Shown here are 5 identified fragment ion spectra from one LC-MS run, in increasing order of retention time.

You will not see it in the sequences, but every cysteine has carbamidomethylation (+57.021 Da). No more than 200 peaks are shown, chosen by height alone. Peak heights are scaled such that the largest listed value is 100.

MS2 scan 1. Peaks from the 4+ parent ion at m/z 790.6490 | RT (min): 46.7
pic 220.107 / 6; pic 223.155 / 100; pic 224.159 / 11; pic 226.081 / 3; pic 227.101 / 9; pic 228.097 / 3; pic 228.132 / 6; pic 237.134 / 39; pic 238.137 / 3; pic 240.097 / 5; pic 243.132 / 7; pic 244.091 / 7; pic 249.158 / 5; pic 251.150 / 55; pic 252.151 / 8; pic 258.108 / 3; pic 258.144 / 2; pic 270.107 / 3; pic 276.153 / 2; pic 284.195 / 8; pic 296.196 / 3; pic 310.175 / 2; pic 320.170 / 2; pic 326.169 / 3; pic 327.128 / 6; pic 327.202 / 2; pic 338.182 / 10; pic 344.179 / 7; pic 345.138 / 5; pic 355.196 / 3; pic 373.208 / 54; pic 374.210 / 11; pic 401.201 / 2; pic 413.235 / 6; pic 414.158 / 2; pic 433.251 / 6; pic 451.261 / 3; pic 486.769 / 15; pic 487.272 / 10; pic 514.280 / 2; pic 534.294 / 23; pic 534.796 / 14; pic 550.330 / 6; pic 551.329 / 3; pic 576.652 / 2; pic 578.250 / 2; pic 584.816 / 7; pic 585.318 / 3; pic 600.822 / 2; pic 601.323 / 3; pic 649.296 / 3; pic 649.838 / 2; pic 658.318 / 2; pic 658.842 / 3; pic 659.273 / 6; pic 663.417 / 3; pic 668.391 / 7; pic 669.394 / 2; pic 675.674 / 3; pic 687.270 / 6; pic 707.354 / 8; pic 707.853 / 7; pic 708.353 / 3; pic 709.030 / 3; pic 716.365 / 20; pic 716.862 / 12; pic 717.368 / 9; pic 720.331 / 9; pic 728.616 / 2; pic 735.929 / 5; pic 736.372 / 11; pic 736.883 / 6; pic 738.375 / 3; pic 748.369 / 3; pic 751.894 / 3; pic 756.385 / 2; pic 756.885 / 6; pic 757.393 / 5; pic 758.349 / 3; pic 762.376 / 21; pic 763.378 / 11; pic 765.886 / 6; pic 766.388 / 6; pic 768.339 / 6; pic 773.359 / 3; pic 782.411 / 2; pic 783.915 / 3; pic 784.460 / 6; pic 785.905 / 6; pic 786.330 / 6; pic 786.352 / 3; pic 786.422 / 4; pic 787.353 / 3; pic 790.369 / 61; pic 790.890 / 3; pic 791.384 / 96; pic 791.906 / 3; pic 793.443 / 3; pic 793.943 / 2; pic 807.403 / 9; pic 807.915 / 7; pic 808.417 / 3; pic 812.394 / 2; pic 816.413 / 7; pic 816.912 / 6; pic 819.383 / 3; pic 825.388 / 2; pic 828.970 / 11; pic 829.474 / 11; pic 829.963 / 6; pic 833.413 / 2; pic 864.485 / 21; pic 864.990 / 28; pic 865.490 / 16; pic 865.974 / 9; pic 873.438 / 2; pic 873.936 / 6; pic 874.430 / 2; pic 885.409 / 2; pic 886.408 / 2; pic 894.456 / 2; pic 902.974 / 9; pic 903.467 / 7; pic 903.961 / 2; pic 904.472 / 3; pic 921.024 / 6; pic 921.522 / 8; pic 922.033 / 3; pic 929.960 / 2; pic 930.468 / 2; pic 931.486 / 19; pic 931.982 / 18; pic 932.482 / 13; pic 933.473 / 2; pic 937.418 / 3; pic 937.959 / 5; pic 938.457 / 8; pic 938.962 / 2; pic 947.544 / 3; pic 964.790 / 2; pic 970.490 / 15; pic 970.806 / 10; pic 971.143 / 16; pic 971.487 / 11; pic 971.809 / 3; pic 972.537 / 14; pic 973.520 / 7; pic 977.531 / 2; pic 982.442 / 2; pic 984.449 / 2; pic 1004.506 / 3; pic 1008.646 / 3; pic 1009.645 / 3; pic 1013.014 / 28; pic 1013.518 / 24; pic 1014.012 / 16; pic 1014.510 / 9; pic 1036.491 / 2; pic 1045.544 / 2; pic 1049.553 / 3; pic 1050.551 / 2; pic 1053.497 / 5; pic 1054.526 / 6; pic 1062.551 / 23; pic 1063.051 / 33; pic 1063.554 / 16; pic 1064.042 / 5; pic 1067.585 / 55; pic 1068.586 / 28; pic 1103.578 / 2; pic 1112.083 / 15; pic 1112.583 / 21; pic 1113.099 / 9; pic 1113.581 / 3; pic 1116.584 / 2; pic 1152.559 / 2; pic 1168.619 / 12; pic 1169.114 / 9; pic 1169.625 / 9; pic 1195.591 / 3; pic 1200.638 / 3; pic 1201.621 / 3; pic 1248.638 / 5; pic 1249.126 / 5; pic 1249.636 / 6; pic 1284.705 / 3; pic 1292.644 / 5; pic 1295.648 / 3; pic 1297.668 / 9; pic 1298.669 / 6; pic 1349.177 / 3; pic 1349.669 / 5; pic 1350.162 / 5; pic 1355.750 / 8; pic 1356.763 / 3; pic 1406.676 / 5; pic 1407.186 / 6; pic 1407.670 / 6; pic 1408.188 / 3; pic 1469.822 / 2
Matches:
  HIPDGGSCLVVYGPHVGVDLDGNVGTVNRR | 90%
Assigned peaks:
223.155,a2
224.159,a2+i
251.150,b2
252.151,b2+i
258.144,VGT internal
270.107,PDG internal
326.169,IPD internal
327.128,PDGG internal
414.158,PDGGS internal
486.769,y9²⁺
487.272,y9²⁺+i
600.822,y11²⁺
601.323,y11²⁺+i
675.674,y19³⁺
736.372,y14²⁺
756.385,y29⁴⁺
785.905,y15²⁺
873.438,b17²⁺
894.456,y17-NH3²⁺
902.974,y17²⁺
931.486,y18²⁺
931.982,y18²⁺+i
932.482,y18²⁺+2i
937.418,b9
970.490,y28³⁺
972.537,y9
1004.506,y19-NH3²⁺
1013.014,y19²⁺
1013.518,y19²⁺+i
1014.012,y19²⁺+2i
1014.510,y19²⁺+3i
1036.491,b10
1062.551,y20²⁺
1063.051,y20²⁺+i
1063.554,y20²⁺+2i
1103.578,y21-NH3²⁺
1112.083,y21²⁺
1112.583,y21²⁺+i
1168.619,y22²⁺
1169.114,y22²⁺+i
1169.625,y22²⁺+2i
1200.638,y11
1248.638,y23²⁺
1297.668,y12-H2O
1298.669,y12-H2O+i
1349.177,y26²⁺
1349.669,b27-NH3²⁺
1350.162,b27-NH3²⁺+i
1406.676,y27²⁺
1407.186,y27²⁺+i

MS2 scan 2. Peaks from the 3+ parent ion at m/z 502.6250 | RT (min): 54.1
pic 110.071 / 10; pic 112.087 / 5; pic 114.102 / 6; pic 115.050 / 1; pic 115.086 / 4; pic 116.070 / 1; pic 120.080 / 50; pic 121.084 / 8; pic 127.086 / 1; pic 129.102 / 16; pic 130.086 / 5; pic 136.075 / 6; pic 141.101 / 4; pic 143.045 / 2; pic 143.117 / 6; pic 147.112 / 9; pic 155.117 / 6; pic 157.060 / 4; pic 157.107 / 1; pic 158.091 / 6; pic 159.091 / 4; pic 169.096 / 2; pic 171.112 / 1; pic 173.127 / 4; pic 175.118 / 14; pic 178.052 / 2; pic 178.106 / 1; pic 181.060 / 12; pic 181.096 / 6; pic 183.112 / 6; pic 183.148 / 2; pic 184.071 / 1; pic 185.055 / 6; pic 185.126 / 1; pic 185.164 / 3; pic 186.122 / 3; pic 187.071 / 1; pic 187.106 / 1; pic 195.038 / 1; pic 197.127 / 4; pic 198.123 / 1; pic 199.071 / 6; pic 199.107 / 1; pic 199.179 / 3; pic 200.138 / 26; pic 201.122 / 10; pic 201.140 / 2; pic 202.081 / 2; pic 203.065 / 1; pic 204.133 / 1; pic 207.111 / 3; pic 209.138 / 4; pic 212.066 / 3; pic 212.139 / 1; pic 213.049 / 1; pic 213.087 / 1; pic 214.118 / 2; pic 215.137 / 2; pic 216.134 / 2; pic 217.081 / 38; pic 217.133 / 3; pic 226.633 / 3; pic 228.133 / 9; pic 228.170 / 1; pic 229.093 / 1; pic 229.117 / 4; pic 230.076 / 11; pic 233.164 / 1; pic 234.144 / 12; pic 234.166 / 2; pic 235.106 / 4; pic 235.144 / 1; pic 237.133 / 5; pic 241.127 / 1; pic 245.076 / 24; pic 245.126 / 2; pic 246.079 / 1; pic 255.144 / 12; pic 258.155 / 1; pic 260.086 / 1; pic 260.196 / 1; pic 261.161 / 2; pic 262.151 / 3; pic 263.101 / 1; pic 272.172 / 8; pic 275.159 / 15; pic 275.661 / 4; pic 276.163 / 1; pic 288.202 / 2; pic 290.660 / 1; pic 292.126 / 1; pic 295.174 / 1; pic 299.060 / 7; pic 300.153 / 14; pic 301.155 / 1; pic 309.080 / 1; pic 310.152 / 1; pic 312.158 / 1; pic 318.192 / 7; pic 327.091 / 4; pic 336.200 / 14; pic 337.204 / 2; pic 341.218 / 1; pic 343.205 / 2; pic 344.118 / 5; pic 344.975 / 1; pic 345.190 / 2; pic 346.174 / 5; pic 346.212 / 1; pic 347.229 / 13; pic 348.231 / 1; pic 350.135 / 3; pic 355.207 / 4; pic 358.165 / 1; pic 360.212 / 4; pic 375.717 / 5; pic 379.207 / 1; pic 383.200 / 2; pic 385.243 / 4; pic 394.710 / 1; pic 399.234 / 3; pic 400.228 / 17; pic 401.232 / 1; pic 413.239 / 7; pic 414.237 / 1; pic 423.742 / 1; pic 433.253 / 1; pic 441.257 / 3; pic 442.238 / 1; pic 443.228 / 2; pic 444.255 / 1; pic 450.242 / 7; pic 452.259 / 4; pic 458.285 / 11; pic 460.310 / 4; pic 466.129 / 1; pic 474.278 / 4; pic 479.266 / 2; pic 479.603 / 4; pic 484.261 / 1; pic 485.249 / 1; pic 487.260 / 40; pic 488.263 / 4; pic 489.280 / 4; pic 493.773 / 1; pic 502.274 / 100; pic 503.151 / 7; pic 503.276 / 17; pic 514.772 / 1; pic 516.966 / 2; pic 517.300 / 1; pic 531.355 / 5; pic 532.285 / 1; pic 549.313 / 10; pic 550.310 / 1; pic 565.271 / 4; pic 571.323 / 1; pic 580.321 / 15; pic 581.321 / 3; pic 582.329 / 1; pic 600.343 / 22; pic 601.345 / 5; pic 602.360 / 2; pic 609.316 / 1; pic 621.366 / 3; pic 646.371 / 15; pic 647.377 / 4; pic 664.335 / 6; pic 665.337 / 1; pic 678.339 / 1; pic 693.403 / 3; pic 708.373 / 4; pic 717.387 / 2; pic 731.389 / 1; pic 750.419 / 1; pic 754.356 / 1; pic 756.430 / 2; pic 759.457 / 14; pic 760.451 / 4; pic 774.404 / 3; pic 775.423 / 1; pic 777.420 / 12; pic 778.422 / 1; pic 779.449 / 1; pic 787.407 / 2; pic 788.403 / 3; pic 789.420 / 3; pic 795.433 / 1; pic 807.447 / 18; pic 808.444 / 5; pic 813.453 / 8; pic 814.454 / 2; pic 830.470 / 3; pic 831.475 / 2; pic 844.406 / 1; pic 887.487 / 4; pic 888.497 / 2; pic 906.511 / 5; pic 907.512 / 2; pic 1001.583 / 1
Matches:
  HVVPFLGGVLSGAPR | 99%
Assigned peaks:
110.071,immonium H
112.087,immonium R-NH3
120.080,immonium F
121.084,immonium F+i
157.107,y1-H2O
158.091,y1-NH3
175.118,y1
209.138,a2
214.118,GGV internal
217.133,b4²⁺
228.133,LGG internal
237.133,b2
255.144,y2-NH3
272.172,y2
318.192,b3-H2O
336.200,b3
337.204,b3+i
343.205,y3
375.717,b7²⁺
383.200,y4-NH3
400.228,y4
401.232,y4+i
433.253,b4
487.260,y5
488.263,y5+i
571.323,PFLGGV internal
580.321,b5
581.321,b5+i
582.329,b5+2i
600.343,y6
601.345,y6+i
693.403,b6
750.419,b7
756.430,y8
779.449,a8
807.447,b8
808.444,b8+i
813.453,y9
814.454,y9+i
906.511,b9
907.512,b9+i
1001.583,b10-H2O

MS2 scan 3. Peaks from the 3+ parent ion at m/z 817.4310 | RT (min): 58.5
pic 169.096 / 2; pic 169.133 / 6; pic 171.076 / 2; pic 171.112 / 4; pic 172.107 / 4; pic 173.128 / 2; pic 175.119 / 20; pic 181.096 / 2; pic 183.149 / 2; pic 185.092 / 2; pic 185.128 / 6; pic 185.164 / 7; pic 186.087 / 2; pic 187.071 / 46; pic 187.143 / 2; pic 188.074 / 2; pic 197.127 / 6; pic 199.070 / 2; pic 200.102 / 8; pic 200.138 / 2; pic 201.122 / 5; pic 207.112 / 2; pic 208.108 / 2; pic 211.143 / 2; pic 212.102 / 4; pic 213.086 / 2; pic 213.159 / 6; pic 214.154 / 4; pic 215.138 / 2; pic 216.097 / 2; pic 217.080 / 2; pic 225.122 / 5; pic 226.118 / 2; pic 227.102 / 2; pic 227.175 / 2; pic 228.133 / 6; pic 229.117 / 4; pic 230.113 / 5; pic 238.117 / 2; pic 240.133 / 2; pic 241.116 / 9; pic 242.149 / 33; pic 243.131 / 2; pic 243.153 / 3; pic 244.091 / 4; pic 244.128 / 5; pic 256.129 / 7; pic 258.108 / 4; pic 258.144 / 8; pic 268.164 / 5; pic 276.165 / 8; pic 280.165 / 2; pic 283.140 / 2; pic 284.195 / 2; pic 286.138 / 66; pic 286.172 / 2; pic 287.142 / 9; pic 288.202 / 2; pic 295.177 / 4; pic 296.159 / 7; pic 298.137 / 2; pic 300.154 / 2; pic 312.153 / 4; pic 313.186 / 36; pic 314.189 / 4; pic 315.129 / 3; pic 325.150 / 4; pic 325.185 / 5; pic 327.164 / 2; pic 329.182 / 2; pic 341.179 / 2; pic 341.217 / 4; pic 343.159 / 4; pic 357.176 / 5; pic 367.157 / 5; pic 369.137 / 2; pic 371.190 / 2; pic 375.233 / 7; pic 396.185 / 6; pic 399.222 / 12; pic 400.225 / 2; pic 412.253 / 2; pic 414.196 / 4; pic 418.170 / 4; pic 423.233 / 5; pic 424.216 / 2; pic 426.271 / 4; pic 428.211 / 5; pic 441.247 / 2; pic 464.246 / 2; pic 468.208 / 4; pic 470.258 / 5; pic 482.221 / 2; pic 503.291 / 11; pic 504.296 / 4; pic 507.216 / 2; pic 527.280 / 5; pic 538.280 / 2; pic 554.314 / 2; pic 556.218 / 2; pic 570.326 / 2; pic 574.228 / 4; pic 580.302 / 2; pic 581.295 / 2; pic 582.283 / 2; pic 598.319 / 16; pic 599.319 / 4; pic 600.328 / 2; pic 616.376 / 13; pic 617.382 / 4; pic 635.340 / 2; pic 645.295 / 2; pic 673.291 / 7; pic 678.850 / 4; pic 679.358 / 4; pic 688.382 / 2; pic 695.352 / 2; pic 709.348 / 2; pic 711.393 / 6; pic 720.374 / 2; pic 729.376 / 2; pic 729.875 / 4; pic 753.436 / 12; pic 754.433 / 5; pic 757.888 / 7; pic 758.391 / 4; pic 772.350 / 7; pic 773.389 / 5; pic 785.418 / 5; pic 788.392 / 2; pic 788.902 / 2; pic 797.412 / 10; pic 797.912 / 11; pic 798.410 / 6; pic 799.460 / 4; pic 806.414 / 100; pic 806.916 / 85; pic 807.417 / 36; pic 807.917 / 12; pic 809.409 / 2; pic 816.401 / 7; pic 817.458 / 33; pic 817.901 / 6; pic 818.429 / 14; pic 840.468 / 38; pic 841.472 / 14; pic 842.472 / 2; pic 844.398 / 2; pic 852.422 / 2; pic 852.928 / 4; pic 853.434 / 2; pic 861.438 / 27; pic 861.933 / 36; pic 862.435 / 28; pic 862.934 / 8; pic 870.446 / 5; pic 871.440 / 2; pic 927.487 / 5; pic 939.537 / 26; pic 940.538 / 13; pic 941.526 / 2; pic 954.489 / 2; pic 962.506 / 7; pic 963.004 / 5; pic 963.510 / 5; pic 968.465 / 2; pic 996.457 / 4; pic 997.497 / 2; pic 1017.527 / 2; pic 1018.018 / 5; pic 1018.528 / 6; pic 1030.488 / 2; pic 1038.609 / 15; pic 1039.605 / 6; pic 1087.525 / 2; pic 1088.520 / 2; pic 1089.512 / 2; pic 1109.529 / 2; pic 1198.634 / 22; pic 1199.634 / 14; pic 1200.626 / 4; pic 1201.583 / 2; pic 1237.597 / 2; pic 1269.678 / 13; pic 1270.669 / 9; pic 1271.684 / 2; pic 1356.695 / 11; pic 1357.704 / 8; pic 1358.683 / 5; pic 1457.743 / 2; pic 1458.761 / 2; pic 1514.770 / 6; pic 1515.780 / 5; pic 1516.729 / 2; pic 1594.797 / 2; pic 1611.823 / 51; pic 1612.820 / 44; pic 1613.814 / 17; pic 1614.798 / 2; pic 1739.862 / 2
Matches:
  DAVLQALQPGTSACVVSHLQVTR | 99%
Assigned peaks:
171.112,AV internal
172.107,QA-CO internal
173.128,VT-CO internal
175.119,y1
185.128,AL internal
185.164,VL-CO internal
187.071,b2
188.074,b2+i
200.102,QA internal
200.138,QV-CO internal
201.122,VT internal
213.159,VL internal
214.154,LQ-CO internal
226.118,QP internal
228.133,QV internal
238.117,PGT-H2O internal
242.149,LQ internal
243.153,LQ internal+i
256.129,PGT internal
258.144,a3
276.165,y2
283.140,QPG internal
284.195,AVL internal
286.138,b3
287.142,b3+i
313.186,LQA internal
314.189,LQA internal+i
329.182,QVT internal
341.217,VLQ internal
343.159,PGTS internal
375.233,y3
399.222,b4
400.225,b4+i
412.253,AVLQ internal
414.196,PGTSA internal
423.233,VVSH internal
426.271,LQAL internal
441.247,QALQ internal
503.291,y4
504.296,y4+i
527.280,b5
570.326,a6
574.228,PGTSAC internal
580.302,b6-H2O
581.295,b6-NH3
598.319,b6
599.319,b6+i
616.376,y5
617.382,y5+i
635.340,y11²⁺
678.850,y12²⁺
679.358,y12²⁺+i
711.393,b7
720.374,y13-H2O²⁺
729.376,y13²⁺
753.436,y6
754.433,y6+i
757.888,y14²⁺
758.391,y14²⁺+i
797.412,y15-H2O²⁺
797.912,y15-NH3²⁺
798.410,y15-NH3²⁺+i
806.414,y15²⁺
806.916,y15²⁺+i
807.417,y15²⁺+2i
807.917,y15²⁺+3i
840.468,y7
841.472,y7+i
842.472,y7+2i
861.438,y16-H2O²⁺
861.933,y16-NH3²⁺
862.435,y16-NH3²⁺+i
862.934,y16-NH3²⁺+2i
870.446,y16²⁺
939.537,y8
940.538,y8+i
962.506,y18²⁺
963.004,y18²⁺+i
963.510,y18²⁺+2i
1017.527,y19-H2O²⁺
1018.018,y19-NH3²⁺
1018.528,y19-NH3²⁺+i
1038.609,y9
1039.605,y9+i
1198.634,y10
1199.634,y10+i
1269.678,y11
1356.695,y12
1357.704,y12+i
1457.743,y13
1514.770,y14
1515.780,y14+i
1594.797,y15-NH3
1611.823,y15
1612.820,y15+i
1613.814,y15+2i
1739.862,y16

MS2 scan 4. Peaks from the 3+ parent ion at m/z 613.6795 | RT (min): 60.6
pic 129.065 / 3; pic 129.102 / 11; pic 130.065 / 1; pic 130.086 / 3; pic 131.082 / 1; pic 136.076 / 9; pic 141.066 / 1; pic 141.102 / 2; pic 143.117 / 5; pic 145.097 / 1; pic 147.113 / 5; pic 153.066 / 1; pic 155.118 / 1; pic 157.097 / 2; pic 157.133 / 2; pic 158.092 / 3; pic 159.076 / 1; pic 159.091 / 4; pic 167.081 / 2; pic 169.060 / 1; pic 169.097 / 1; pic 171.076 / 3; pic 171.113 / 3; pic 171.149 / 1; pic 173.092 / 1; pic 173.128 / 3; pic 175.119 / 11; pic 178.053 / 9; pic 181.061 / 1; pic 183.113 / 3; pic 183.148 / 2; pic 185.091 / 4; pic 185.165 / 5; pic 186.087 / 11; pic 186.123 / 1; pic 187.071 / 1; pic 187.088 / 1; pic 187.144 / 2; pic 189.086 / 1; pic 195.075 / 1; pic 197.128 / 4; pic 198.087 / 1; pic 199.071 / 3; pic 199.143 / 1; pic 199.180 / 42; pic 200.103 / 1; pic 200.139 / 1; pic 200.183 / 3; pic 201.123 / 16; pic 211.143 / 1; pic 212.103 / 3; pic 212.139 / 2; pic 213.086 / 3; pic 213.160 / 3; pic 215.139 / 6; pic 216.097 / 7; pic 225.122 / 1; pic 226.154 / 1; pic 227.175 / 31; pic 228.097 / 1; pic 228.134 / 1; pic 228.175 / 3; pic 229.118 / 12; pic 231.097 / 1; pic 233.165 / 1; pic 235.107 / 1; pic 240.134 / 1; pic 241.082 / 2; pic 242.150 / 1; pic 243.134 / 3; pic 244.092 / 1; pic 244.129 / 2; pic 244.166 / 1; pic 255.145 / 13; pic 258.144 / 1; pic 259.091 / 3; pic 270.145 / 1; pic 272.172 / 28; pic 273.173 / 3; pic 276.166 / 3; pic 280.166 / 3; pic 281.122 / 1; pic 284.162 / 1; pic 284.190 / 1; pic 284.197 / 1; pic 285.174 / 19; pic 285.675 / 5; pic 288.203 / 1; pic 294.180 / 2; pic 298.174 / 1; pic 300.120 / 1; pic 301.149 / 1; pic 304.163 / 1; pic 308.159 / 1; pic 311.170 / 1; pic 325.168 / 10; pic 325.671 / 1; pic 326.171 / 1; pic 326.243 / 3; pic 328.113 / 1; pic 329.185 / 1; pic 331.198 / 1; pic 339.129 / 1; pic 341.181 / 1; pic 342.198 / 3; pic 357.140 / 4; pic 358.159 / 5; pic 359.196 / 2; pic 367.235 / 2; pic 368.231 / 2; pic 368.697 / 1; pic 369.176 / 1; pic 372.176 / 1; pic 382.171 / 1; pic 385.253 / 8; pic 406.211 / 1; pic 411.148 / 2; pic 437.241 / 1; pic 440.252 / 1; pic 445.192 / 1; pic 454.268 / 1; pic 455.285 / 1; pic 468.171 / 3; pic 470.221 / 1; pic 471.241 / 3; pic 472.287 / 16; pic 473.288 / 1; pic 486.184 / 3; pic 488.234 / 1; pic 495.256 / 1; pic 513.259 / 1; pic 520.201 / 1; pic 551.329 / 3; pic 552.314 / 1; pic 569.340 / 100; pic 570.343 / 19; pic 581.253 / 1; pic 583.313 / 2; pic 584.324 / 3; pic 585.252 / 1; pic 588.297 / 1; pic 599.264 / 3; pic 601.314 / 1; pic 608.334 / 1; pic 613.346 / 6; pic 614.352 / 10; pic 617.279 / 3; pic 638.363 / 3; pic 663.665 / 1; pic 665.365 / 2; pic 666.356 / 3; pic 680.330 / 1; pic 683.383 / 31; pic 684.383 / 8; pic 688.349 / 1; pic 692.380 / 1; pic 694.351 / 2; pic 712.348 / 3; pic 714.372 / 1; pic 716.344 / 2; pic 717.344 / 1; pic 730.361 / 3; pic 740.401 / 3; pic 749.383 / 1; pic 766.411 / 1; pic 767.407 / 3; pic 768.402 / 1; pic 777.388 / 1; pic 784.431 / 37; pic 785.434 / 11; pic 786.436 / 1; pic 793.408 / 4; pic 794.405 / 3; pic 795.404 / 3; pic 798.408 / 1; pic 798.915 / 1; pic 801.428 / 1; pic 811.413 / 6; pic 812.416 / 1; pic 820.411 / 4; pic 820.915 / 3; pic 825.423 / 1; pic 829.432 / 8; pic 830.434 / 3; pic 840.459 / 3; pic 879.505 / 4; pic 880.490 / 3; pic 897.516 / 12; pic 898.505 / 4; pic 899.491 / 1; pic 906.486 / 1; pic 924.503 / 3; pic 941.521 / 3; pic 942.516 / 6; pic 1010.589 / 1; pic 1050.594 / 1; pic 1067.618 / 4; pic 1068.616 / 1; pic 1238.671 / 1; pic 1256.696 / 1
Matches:
  LLVEESTGLLTNPSIPR | 99%
Assigned peaks:
131.082,TG-CO internal
141.066,TG-H2O internal
143.117,GL-CO internal
157.097,PS-CO internal
158.092,y1-NH3
159.076,TG internal
167.081,PS-H2O internal
171.076,ST-H2O internal
171.113,GL internal
173.128,SI-CO internal
175.119,y1
183.113,SI-H2O internal
183.148,IP-CO internal
185.091,PS internal
185.165,LV-CO internal
187.144,LT-CO internal
189.086,ST internal
197.128,LT-H2O internal
198.087,TN-H2O internal
199.180,a2
200.183,a2+i
201.123,SI internal
211.143,IP internal
212.103,NP internal
213.160,LV internal
215.139,LT internal
216.097,TN internal
227.175,b2
228.134,y4-NH3²⁺
229.118,VE internal
231.097,EE-CO internal
241.082,EE-H2O internal
255.145,y2-NH3
259.091,EE internal
272.172,y2
273.173,y2+i
276.166,y5-H2O²⁺
280.166,PSI-H2O internal
284.197,GLL internal
285.174,y5²⁺
285.675,y5²⁺+i
298.174,PSI internal
326.243,b3
342.198,y6²⁺
358.159,VEE internal
368.231,y3-NH3
385.253,y3
440.252,y8-H2O²⁺
445.192,VEES internal
455.285,b4
471.241,LVEE internal
472.287,y4
473.288,y4+i
551.329,y5-H2O
552.314,y5-NH3
569.340,y5
570.343,y5+i
584.324,b5
666.356,y6-NH3
683.383,y6
684.383,y6+i
767.407,y7-NH3
784.431,y7
785.434,y7+i
786.436,y7+2i
811.413,b8-H2O
812.416,b8-H2O+i
829.432,b8
830.434,b8+i
879.505,y8-H2O
880.490,y8-NH3
897.516,y8
924.503,b9-H2O
942.516,b9
1050.594,y10-NH3
1067.618,y10
1068.616,y10+i
1238.671,y12-NH3

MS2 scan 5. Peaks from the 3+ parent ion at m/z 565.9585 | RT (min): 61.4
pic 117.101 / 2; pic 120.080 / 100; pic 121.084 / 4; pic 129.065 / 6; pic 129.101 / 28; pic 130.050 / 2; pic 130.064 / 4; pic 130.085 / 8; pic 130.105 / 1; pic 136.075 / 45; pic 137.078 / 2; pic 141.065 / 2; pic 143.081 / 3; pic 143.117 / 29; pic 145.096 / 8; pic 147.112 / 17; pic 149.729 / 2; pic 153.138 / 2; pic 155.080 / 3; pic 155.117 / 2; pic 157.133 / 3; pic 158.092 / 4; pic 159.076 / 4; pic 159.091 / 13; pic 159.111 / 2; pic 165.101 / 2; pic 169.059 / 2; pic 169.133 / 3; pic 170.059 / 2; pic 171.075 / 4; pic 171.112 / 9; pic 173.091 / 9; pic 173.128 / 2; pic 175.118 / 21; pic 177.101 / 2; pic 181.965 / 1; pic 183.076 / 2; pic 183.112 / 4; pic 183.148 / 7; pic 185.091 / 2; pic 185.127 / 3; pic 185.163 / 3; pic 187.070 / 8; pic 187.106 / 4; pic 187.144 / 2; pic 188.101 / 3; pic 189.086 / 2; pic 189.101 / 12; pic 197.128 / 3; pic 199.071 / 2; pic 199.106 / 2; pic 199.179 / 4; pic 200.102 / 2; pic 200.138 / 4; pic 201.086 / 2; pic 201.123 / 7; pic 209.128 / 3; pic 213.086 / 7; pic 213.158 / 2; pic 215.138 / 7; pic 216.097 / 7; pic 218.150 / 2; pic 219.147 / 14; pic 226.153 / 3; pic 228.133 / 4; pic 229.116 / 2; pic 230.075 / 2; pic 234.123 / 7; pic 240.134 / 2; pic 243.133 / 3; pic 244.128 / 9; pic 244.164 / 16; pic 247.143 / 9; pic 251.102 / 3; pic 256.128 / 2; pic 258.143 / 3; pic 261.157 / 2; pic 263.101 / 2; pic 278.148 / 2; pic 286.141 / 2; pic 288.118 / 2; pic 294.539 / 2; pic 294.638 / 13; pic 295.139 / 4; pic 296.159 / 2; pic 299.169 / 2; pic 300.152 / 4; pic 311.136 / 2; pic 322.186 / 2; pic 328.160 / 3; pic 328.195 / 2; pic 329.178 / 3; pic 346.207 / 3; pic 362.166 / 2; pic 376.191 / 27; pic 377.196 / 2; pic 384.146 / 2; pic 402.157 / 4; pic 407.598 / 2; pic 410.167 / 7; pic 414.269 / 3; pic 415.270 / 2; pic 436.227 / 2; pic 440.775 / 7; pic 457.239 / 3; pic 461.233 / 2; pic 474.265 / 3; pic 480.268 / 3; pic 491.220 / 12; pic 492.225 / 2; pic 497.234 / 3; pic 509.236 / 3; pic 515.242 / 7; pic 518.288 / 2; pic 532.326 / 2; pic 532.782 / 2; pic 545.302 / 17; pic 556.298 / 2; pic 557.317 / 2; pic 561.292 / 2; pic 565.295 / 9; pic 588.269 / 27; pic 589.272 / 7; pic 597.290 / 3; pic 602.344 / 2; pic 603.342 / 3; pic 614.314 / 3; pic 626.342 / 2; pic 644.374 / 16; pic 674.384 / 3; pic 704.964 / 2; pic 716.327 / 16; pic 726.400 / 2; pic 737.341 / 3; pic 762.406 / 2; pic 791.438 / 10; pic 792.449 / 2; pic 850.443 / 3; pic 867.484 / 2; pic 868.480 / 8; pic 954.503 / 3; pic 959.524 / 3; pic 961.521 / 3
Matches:
  NTDALVQYFVAQQAK | 90%
Assigned peaks:
120.080,immonium F
121.084,immonium F+i
129.101,y1-H2O
130.085,y1-NH3
136.075,immonium Y
137.078,immonium Y+i
147.112,y1
188.101,a2
199.071,b2-NH3
200.138,y2-H2O
201.123,y2-NH3
216.097,b2
218.150,y2
288.118,TDA internal
299.169,VAQ internal
300.152,DAL internal
328.160,AQQ internal
328.195,y3-H2O
329.178,y3-NH3
346.207,y3
384.146,b4-H2O
402.157,b4
457.239,y4-NH3
474.265,y4
497.234,b5-H2O
515.242,b5
545.302,y5
597.290,b6-NH3
614.314,b6
644.374,y6
791.438,y7
954.503,y8

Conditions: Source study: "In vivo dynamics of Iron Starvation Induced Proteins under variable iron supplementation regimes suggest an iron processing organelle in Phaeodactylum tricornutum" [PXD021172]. The sample analysed here came from Phaeodactylum tricornutum. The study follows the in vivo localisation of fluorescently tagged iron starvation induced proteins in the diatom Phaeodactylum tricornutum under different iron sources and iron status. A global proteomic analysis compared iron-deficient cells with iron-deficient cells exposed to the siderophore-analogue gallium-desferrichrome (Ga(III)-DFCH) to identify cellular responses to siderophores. The sample: material: cells. The digestion used trypsin. Recorded on Q Exactive Plus.